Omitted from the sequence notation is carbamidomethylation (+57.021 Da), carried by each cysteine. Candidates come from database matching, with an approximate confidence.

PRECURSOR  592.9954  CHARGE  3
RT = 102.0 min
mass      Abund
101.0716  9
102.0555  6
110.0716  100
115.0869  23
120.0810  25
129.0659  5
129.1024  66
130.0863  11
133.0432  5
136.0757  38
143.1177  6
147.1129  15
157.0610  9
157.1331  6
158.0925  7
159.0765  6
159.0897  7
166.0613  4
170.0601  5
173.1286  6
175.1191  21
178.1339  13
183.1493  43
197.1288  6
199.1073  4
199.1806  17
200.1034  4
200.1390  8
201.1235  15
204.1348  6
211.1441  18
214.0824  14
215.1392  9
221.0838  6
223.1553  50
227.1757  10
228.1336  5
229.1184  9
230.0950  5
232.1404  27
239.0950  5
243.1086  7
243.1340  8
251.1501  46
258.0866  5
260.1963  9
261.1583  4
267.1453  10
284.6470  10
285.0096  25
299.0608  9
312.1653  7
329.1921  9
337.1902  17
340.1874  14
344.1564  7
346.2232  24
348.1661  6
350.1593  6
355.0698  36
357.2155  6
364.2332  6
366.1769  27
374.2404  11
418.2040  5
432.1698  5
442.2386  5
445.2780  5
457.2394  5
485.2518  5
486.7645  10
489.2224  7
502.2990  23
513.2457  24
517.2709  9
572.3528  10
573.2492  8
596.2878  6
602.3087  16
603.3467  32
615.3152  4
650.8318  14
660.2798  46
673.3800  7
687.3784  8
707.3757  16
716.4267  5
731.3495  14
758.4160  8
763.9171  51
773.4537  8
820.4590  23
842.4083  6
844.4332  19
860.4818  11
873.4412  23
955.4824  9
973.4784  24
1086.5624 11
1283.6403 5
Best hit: HLLIAQELADRVGEGR (secure)
PTMs: none; Theoretical neutral mass: 1775.9642 Da; Intensity explained: 33%; Backbone bonds with an ion: 11 of 15; Source protein: G-protein-signaling modulator 1 (GPSM1, Q86YR5); Position in protein: 315-330; Protein's organism: Homo sapiens; Neutral mass: 1775.964 Da; Residues the ladder does not order: Q6-E7, L8-D10, G13-E14
Ions assigned:
110.07 → imm. H
763.92 → y14(2+)
223.16 → a2
251.15 → b2
232.14 → y2
346.22 → b3-18
820.46 → y15(2+)
175.12 → y1
337.19 → y6(2+)
707.38 → y13(2+)
650.83 → y12(2+)
486.76 → y9(2+)
101.07 → imm. Q
517.27 → y5
673.38 → y6
344.16 → y3-17
158.09 → y1-17
842.41 → y8-17
364.23 → b3
102.06 → imm. E
442.24 → int ADRV
418.20 → y4
1283.64 → y12-17
615.32 → y11(2+)

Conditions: The specimen is from Homo sapiens. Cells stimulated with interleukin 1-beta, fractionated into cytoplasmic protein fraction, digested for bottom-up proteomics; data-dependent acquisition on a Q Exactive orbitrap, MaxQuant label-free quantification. The sample: material: primary fibroblasts; treatment: interleukin 1-beta; extract: cytoplasmic fraction; method: Q Exactive, data-dependent, label-free. enzyme=trypsin. Precursors were fragmented using HCD.